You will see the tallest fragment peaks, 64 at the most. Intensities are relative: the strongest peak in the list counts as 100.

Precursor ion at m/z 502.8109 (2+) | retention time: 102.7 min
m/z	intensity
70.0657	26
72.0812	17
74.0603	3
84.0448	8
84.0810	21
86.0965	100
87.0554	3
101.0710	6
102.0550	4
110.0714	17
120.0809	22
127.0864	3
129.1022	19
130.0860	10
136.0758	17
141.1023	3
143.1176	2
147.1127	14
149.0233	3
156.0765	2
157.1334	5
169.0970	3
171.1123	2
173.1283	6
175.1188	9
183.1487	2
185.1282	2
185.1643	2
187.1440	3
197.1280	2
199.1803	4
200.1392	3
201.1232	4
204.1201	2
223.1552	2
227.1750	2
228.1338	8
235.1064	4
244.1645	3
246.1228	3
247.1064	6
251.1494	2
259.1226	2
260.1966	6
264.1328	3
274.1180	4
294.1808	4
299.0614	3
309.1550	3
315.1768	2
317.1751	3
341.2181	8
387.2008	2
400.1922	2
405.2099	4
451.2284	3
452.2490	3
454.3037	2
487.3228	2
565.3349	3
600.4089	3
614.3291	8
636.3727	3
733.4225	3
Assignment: QYILNIIK (95%)
Chemical formula: C48H81N11O12
Error: +0.6 ppm
Backbone bonds with an ion: 4 of 7
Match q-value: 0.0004
Organism: Schistosoma mansoni
Neutral mass: 1003.607 Da
Residues the ladder does not order: Q1-I3, N5-I6
Peak annotations: y1 (147.1127); y2 (260.1966); y4 (487.3228); y4++ (244.1645); y5 (600.4089); b3 (405.2099); y1-H2O (129.1022); y1-NH3 (130.0860); b2-H2O (274.1180); b3-H2O (387.2008); b5-H2O (614.3291); a1 (101.0710); a2 (264.1328); internal-ILN (341.2181); internal-ILNI (454.3037); imm Q-NH3 (84.0448); imm K-NH3 (84.0810); imm L/I (86.0965); imm N (87.0554); imm Y (136.0758)
Probable co-eluting peptide: YKEALLGPALGTFK, 3+, precursor 503.29. Ions: y2 (294.1808); y4 (452.2490); y5 (565.3349); y6 (636.3727); y7 (733.4225)

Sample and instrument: Sample species: Schistosoma mansoni. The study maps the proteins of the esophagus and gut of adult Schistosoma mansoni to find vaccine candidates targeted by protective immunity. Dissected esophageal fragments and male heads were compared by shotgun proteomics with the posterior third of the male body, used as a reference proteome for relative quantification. Cleaved with trypsin.